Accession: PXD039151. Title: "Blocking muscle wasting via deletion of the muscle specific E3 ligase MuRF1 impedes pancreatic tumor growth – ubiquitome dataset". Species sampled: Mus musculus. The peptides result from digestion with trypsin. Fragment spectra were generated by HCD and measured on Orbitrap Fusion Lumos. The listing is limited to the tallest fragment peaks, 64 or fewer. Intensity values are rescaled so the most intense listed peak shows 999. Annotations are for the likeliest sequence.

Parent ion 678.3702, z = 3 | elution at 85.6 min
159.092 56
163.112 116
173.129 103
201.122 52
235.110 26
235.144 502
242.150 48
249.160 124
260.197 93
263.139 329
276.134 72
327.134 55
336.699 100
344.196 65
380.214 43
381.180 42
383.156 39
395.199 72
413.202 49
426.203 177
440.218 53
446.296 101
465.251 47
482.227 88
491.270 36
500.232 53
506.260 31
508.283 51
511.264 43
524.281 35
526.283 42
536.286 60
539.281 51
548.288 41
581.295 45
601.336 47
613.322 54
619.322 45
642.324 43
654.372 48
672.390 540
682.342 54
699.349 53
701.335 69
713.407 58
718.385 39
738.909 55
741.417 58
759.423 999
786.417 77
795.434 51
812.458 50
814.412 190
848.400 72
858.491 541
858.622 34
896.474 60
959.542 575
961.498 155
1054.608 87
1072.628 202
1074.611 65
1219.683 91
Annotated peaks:
- 260.197: y2 +LK
- 446.296: y4 +SV
- 672.390: y6 +PE
- 336.699: y6²⁺
- 759.423: y7 +S
- 380.214: y7²⁺
- 858.491: y8 +V
- 959.542: y9 +T
- 1072.628: y10 +L
- 1219.683: y11 +F
- 263.139: b2 +VY
- 426.203: b3 +Y
- 539.281: b4 +I
- 814.412: b7 +AGF
- 654.372: y6-H2O
- 741.417: y7-H2O
- 1054.608: y10-H2O
- 601.336: y11-H2O²⁺
- 738.909: y14-H2O²⁺
- 235.144: a2
- 786.417: a7
- 173.129: TV-CO internal
- 201.122: TV internal
- 242.150: IAG internal
- 276.134: AGF internal
- 327.134: YY internal
- 413.202: VSPE internal
- 440.218: YYI internal
- 465.251: GFFL internal
- 526.283: PESVL internal
Peptide candidates: {"VYYIAGFFLTVSPESVLK": "confident, 99%"}
Elemental formula: C100H149N19O26
Share of listed intensity explained: 74%
Backbone bonds with an ion: 11 of 17
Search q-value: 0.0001
Organism: Mus musculus
Measured neutral mass: 2032.089 Da